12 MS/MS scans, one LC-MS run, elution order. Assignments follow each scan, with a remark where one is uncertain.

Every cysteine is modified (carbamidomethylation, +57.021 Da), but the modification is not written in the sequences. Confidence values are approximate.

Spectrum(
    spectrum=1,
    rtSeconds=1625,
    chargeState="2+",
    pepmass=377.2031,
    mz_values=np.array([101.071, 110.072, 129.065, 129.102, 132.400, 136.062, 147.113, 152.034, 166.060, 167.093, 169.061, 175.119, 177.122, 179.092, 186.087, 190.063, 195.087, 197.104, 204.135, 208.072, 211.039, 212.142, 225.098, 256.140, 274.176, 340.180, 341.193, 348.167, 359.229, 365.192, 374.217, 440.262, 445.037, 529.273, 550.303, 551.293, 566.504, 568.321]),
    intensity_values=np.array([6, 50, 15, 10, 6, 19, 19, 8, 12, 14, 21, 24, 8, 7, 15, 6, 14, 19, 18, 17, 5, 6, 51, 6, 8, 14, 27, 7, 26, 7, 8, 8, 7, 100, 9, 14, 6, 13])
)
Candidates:
1. GQQVHGK (confidence 0.99)
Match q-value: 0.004
Measured neutral mass: 752.392 Da
Assignments: 110.072 (H immonium); 341.193 (y3); 169.061 (b2-NH3); 147.113 (y1); 204.135 (y2); 186.087 (b2); 340.180 (y6-NH3++); 551.293 (y5-NH3); 568.321 (y5); 129.102 (y1-H2O); 440.262 (y4); 365.192 (QVH internal); 101.071 (Q immonium)

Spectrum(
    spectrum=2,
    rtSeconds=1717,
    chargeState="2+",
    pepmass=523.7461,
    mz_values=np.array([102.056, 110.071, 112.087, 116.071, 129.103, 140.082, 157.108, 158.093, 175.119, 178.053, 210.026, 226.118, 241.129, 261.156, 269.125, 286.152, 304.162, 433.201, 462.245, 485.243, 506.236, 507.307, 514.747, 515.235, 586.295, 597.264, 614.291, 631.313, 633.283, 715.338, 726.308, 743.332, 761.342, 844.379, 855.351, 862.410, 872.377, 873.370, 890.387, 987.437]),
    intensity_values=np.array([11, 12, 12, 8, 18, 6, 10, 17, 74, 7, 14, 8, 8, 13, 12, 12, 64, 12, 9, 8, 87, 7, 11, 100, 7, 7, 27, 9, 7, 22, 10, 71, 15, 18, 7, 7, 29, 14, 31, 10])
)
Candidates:
1. REQAEEER (confidence 0.99)
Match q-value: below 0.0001
Measured neutral mass: 1045.478 Da
Assignments: 515.235 (prec-NH3++); 175.119 (y1); 743.332 (b6); 304.162 (y2); 890.387 (y7); 872.377 (b7); 614.291 (b5); 715.338 (a6); 844.379 (a7); 158.093 (y1-NH3); 761.342 (y6); 873.370 (y7-NH3); 112.087 (R-NH3 immonium); 269.125 (b2-NH3); 433.201 (y3); 286.152 (b2); 102.056 (E immonium); 514.747 (prec-H2O++); 726.308 (b6-NH3); 157.108 (y1-H2O); 485.243 (b4); 597.264 (b5-NH3); 586.295 (a5); 633.283 (y5); 855.351 (b7-NH3)

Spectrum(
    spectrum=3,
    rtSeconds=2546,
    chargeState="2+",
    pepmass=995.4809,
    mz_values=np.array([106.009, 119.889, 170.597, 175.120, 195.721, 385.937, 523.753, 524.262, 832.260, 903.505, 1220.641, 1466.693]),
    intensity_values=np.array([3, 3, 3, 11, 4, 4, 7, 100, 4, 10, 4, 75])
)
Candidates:
1. RPDTTRLYDFNSYWR (confidence 0.45)
Measured neutral mass: 1988.947 Da
Assignments: 524.262 (y3); 1466.693 (b12); 175.120 (y1)

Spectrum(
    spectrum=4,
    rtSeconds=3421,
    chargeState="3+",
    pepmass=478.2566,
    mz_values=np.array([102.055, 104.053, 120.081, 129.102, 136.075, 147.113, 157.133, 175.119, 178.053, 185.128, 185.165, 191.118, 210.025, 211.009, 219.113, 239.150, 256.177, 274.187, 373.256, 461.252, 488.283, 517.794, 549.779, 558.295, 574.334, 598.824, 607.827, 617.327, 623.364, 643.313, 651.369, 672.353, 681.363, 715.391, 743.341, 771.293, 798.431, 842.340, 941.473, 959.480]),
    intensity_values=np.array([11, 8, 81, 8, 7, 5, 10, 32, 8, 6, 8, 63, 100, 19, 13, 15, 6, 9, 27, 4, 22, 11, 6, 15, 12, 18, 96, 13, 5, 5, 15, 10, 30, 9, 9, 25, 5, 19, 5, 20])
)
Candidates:
1. AFVRPSGTEDVVR (confidence 0.99)
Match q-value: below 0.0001
Measured neutral mass: 1431.748 Da
Assignments: 607.827 (y11++); 120.081 (F immonium); 191.118 (a2); 175.119 (y1); 681.363 (y12++); 373.256 (y3); 488.283 (y4); 959.480 (y9); 598.824 (y11-H2O++); 558.295 (y10++); 219.113 (b2); 617.327 (y5); 102.055 (E immonium); 672.353 (y12-H2O++); 274.187 (y2); 715.391 (b7); 256.177 (y2-H2O); 549.779 (y10-NH3++); 941.473 (y9-H2O); 798.431 (b8-H2O)

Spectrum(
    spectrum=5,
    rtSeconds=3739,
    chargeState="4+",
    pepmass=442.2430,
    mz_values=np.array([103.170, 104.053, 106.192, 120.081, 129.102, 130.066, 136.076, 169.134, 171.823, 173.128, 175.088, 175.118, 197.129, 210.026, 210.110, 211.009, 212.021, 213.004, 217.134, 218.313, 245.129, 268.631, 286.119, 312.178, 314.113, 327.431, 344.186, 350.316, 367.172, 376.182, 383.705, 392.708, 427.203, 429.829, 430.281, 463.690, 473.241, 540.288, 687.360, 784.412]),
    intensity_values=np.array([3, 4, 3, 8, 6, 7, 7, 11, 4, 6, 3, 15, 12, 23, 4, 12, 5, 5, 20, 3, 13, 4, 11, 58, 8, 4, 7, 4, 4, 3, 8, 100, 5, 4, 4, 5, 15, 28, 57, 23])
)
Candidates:
1. LQEQNIKPQFFAFR (confidence 0.45)
Measured neutral mass: 1764.943 Da
Assignments: 687.360 (y5); 540.288 (y4); 175.118 (y1); 120.081 (F immonium); 344.186 (y5++)

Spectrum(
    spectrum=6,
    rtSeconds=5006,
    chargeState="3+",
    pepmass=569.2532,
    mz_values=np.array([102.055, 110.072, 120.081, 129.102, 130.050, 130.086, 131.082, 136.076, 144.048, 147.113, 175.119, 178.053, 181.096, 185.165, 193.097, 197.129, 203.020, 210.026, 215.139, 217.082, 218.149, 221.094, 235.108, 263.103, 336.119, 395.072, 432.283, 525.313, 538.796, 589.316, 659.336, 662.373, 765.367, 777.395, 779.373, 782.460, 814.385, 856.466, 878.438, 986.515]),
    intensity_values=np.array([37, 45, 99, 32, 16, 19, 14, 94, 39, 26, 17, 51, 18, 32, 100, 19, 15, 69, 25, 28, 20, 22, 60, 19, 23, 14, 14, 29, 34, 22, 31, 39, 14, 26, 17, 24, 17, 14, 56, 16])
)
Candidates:
1. GYDFESETDTETIAK (confidence 0.99)
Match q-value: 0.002
Measured neutral mass: 1704.738 Da
Assignments: 193.097 (a2); 120.081 (F immonium); 136.076 (Y immonium); 235.108 (DF-CO internal); 878.438 (y8); 662.373 (y6); 102.055 (E immonium); 129.102 (y1-H2O); 217.082 (ES internal); 777.395 (y7); 147.113 (y1); 215.139 (TI internal); 336.119 (b3); 221.094 (b2); 218.149 (y2); 197.129 (TI-H2O internal); 130.086 (y1-NH3); 263.103 (DF internal); 432.283 (y4)

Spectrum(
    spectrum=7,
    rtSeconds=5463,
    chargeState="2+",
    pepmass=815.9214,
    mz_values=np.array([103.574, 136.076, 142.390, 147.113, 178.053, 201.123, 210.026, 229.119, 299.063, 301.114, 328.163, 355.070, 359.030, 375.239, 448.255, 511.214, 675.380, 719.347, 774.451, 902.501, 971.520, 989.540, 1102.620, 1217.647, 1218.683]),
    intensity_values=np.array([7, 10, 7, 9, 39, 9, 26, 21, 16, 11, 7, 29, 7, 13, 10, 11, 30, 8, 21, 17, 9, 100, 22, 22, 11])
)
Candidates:
1. IDGQDISQVTQASLR (confidence 0.99)
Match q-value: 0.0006
Measured neutral mass: 1629.828 Da
Assignments: 989.540 (y9); 675.380 (y6); 1102.620 (y10); 1217.647 (y11); 774.451 (y7); 229.119 (b2); 902.501 (y8); 375.239 (y3); 301.114 (DGQ internal); 511.214 (b5-H2O); 201.123 (a2); 971.520 (y9-H2O)

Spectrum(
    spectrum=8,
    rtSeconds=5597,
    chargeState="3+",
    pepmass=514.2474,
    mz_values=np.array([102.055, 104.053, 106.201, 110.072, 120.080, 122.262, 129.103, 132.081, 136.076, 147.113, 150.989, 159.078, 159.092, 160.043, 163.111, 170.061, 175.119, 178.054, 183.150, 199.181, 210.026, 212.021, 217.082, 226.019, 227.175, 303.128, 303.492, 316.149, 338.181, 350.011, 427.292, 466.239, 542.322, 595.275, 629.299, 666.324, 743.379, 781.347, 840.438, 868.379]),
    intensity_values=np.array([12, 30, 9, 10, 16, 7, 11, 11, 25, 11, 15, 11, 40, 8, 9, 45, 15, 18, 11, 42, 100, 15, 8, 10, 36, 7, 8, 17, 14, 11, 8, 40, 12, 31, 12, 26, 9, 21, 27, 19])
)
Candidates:
1. LLVTDMSDAEQYR (confidence 0.99)
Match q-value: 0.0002
Measured neutral mass: 1539.720 Da
Assignments: 199.181 (a2); 466.239 (y3); 227.175 (b2); 595.275 (y4); 104.053 (M immonium); 666.324 (y5); 136.076 (Y immonium); 781.347 (y6); 868.379 (y7); 316.149 (VTD internal); 175.119 (y1); 338.181 (y2); 542.322 (b5); 102.055 (E immonium); 427.292 (b4); 217.082 (TD internal)

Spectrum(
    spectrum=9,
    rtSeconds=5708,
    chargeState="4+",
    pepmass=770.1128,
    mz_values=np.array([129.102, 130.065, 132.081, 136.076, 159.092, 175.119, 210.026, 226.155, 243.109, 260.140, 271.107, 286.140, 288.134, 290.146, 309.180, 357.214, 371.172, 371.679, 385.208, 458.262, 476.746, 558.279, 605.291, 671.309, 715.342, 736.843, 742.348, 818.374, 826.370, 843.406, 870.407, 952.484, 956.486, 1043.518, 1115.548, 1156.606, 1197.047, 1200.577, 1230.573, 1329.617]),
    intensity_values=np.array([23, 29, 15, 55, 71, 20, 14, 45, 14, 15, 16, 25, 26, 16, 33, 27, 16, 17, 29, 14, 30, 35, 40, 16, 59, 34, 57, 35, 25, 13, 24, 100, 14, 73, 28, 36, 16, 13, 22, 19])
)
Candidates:
1. WTTAPKPTMADELYNQDYPIHSVEDR (confidence 0.99)
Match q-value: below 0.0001
Measured neutral mass: 3076.422 Da
Assignments: 952.484 (y8); 159.092 (W immonium); 742.348 (y6); 136.076 (Y immonium); 226.155 (PK internal); 605.291 (y5); 818.374 (y13++); 558.279 (y9++); 736.843 (y12++); 476.746 (y8++); 1115.548 (y9); 288.134 (b2); 1230.573 (y10); 175.119 (y1); 1329.617 (b12); 371.679 (y6++); 371.172 (b3-H2O); 671.309 (y11-NH3++); 290.146 (y2); 1197.047 (y20++); 260.140 (a2); 243.109 (NQ internal); 1200.577 (b11)

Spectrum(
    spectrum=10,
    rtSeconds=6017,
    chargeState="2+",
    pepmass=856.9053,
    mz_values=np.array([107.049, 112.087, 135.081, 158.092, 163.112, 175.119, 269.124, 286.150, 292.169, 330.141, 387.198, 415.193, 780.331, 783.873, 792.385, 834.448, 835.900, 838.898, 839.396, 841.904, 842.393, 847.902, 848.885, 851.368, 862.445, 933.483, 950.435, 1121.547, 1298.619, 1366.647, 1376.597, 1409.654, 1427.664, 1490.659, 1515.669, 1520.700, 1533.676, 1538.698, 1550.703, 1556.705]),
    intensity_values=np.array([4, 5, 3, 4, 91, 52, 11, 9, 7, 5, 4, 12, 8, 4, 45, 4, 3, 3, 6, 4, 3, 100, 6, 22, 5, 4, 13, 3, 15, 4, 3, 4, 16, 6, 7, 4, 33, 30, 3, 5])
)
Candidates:
1. VM(+15.99)QVSPDGQHLASGDR (confidence 0.45)
Measured neutral mass: 1711.796 Da
Assignments: 847.902 (prec-H2O++); 175.119 (y1); 1538.698 (b15); 112.087 (R-NH3 immonium); 330.141 (y3-NH3); 158.092 (y1-NH3); 1520.700 (b15-H2O); 1366.647 (b13)

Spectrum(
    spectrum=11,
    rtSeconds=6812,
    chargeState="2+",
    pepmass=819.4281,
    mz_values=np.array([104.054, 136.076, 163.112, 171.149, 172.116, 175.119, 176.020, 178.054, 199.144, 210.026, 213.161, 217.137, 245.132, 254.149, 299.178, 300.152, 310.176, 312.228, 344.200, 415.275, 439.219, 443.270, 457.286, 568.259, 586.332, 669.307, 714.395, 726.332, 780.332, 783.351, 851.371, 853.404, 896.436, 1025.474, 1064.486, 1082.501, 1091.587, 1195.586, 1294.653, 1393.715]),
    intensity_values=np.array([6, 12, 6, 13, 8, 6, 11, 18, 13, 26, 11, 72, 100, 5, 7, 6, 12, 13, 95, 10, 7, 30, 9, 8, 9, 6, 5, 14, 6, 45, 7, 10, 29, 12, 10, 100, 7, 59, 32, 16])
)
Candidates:
1. MIVVLGEIGGTEEYK (confidence 0.99)
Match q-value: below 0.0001
Measured neutral mass: 1636.842 Da
Assignments: 1082.501 (y10); 245.132 (b2); 344.200 (b3); 217.137 (a2); 1195.586 (y11); 783.351 (y7); 1294.653 (y12); 443.270 (b4); 896.436 (y8); 1393.715 (y13); 726.332 (y6); 199.144 (VV internal); 171.149 (VV-CO internal); 312.228 (IVV internal); 310.176 (y2); 136.076 (Y immonium); 1025.474 (y9); 213.161 (IV internal); 1064.486 (y10-H2O); 415.275 (a4); 568.259 (y4); 439.219 (y3); 104.054 (M immonium); 669.307 (y5)

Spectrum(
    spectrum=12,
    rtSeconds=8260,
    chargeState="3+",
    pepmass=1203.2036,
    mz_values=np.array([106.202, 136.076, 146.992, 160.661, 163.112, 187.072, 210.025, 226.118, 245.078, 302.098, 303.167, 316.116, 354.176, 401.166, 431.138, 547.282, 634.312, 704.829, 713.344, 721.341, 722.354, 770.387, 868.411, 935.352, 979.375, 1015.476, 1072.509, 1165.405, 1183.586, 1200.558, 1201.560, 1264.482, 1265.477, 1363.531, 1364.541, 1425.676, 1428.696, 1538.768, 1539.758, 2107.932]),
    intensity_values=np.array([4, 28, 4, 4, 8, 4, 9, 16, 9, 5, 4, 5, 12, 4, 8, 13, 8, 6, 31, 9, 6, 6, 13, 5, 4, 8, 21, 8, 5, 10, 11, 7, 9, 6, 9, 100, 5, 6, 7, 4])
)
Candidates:
1. ALMDEEDMDDVVDADEYLIPQQGFFSSPSTSR (confidence 0.90)
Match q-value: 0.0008
Measured neutral mass: 3606.589 Da
Assignments: 1425.676 (y13); 713.344 (y13++); 136.076 (Y immonium); 1072.509 (y10); 226.118 (PQ internal); 868.411 (y8); 547.282 (y5); 354.176 (PQQ internal); 1201.560 (y11 M+1); 1200.558 (y11); 721.341 (y7); 1265.477 (b11 M+1); 245.078 (DE internal); 1364.541 (b12 M+1); 634.312 (y6); 1165.405 (b10); 431.138 (DADE internal); 1015.476 (y9); 1264.482 (b11); 704.829 (y13-NH3++); 1538.768 (y14); 1363.531 (b12); 935.352 (b8); 316.116 (ADE internal); 302.098 (DAD internal); 187.072 (DA internal); 401.166 (VDAD internal)

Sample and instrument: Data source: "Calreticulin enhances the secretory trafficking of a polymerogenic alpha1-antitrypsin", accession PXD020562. The origin of the sample is Homo sapiens. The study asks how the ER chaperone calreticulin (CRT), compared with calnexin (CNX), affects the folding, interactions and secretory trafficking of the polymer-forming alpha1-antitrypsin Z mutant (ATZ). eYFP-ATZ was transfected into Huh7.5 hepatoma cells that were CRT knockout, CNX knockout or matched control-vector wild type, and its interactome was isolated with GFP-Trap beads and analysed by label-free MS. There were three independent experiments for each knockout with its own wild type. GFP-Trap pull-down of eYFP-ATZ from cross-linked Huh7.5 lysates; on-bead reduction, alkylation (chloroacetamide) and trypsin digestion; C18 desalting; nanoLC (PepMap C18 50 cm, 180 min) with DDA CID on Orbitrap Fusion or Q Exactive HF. Protease used: trypsin. Note that fragmentation was by HCD.